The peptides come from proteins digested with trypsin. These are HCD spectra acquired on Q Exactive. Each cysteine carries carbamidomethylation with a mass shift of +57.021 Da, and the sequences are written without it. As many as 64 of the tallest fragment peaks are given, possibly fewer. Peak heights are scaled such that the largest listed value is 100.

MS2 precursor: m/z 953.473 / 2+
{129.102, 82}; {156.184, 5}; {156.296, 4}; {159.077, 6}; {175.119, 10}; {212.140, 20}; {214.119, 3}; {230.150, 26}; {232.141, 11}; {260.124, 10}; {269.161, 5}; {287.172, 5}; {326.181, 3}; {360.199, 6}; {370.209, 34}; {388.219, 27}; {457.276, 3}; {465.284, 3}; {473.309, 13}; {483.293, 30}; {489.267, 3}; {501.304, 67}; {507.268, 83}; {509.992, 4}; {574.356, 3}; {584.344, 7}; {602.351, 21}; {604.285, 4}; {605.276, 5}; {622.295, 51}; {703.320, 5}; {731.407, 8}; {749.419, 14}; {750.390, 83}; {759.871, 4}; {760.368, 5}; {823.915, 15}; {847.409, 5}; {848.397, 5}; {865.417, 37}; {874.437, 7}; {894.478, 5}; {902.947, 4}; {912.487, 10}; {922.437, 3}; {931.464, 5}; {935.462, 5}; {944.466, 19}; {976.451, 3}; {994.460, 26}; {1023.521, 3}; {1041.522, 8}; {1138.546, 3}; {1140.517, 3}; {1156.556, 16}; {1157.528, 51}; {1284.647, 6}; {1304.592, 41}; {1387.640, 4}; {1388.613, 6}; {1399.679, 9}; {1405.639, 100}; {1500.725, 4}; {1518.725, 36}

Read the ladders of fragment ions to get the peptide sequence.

From precursor m/z 953.473 and charge 2+, the neutral mass comes to 1904.931 Da.

The y series goes from the C-terminus, and its starting value is water plus a proton (19.018):
y1 175.119: +156.101 = R
y2 232.141: +57.022 = G
y3 360.199: +128.058 = Q
y4 507.268: +147.069 = F
y5 622.295: +115.027 = maybe D
y6 750.390: +128.095 = K
y7 865.417: +115.027 = D
y8 994.460: +129.043 = E
y9 1157.528: +163.068 = Y
y10 1304.592: +147.064 = F
y11 1405.639: +101.047 = T
y12 1518.725: +113.086 = L/I
Step from the last y ion to MH+: 387.21 = a gap of unknown composition

b ladder as read from the N-terminus, with a proton (1.007) as the base:
b2 159.077: +158.070 = maybe A + S, or G + T; order not shown
b3 260.124: +101.047 = T
b4 388.219: +128.095 = K
b5 501.304: +113.085 = L/I
b6 602.351: +101.047 = T
b7 749.419: +147.068 = F
b8 912.487: +163.068 = Y
b9 1041.522: +129.035 = E
b10 1156.556: +115.034 = D
b11 1284.647: +128.091 = K
b12 1399.679: +115.032 = maybe D

These steps get as far as <gap 158.070>TKLTFYEDK<gap 115.032>FQGR, leaving the gaps open. Read L as L or I.

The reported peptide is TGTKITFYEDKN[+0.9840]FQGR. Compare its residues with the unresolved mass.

- TG: calculated 158.069, observed 158.070
- N[+0.9840]: calculated 115.027, observed 115.032
Its calculated mass is 1904.927 Da, and the precursor gives 1904.931.

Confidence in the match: 0.99
Fragment assignments: 159.077: b(2) | 175.119: y(1) | 212.140: internal-TK-H2O | 230.150: internal-TK | 232.141: y(2) | 260.124: b(3) | 269.161: internal-GTK-H2O | 287.172: internal-GTK | 360.199: y(3) | 370.209: b(4)-H2O | 388.219: b(4) | 473.309: a(5) | 483.293: b(5)-H2O | 501.304: b(5) | 507.268: y(4) | 574.356: a(6) | 584.344: b(6)-H2O | 602.351: b(6) | 622.295: y(5) | 703.320: y(11)++ | 731.407: b(7)-H2O | 749.419: b(7) | 750.390: y(6) | 759.871: y(12)++ | 760.368: y(12)++ M+1 | 823.915: y(13)++ | 847.409: y(7)-H2O | 848.397: y(7)-NH3 | 865.417: y(7) | 874.437: y(14)++ | 894.478: b(8)-H2O | 902.947: y(15)++ | 912.487: b(8) | 944.466: prec-H2O++ | 976.451: y(8)-H2O | 994.460: y(8) | 1023.521: b(9)-H2O | 1041.522: b(9) | 1138.546: b(10)-H2O | 1156.556: b(10) | 1157.528: y(9) | 1284.647: b(11) | 1304.592: y(10) | 1387.640: y(11)-H2O | 1388.613: y(11)-NH3 | 1399.679: b(12) | 1405.639: y(11) | 1500.725: y(12)-H2O | 1518.725: y(12)